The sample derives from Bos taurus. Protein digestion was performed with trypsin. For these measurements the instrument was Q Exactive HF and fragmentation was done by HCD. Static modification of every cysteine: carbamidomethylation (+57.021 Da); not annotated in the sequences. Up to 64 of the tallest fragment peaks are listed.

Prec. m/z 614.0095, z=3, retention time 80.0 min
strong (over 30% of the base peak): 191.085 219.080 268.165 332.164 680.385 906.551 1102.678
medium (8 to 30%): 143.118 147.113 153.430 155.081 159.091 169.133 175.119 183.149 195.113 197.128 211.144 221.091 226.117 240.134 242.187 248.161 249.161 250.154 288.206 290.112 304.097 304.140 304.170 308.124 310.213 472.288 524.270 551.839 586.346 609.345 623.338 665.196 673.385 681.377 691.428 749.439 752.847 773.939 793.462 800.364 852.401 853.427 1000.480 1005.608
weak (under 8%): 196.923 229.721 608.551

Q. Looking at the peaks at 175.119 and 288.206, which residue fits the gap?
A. The difference is 113.087, which corresponds to leucine or isoleucine (L/I), residue mass 113.084.

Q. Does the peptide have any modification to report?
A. Yes, it carries oxidation on M1.

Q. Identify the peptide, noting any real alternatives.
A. M[Oxidation]ALYGSVPVLLAHSPLR
P(correct): 0.99

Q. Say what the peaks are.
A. y(1) at 175.119, y(2) at 288.206, y(4) at 472.288, y(5) at 609.345, y(6) at 680.385, y(7) at 793.462, y(8) at 906.551, y(9) at 1005.608, y(10) at 1102.678, y(10)^2 at 551.839, b(2) at 219.080, b(3) at 332.164, b(2)-CH4SO at 155.081, b(3)-CH4SO at 268.165, a(2) at 191.085, a(3) at 304.170, int. VP-CO at 169.133, int. PL-CO at 183.149, int. VP at 197.128, int. PL at 211.144, int. YG at 221.091, int. YGS-H2O at 290.112, int. YGS at 308.124, int. PVL at 310.213